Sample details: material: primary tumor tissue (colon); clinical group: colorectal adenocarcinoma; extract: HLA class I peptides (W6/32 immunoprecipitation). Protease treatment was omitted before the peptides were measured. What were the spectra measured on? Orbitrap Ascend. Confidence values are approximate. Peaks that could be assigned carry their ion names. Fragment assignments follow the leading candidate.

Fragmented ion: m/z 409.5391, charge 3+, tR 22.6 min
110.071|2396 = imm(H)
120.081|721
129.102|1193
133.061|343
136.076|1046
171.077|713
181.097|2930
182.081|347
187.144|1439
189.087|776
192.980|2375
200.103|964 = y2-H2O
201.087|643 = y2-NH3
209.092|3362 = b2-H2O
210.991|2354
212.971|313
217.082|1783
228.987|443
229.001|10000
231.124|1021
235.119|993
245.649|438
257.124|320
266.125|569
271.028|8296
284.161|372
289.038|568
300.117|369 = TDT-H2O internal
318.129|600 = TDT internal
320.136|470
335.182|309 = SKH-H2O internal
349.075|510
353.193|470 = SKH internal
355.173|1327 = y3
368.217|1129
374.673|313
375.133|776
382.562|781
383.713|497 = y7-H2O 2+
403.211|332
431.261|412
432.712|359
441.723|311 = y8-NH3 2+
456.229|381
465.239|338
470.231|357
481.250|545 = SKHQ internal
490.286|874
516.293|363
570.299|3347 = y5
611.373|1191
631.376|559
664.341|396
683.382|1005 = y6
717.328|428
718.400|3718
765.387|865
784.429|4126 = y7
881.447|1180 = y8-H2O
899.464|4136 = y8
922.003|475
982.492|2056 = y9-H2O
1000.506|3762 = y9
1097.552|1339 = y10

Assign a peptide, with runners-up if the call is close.
EPTDTLSKHQA - 99%

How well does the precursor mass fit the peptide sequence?
The calculated m/z comes out at 409.5386, for an error of +1.3 ppm.

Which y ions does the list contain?
y3, y5, y6, y7, y8, y9 and y10.

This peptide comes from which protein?
Zinc finger protein 367 (ZNF367, Q7RTV3), residues 255 to 265.

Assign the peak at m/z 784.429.
The peak at m/z 784.429 belongs to y7, i.e. the last 7 residues (TLSKHQA), charge 1+.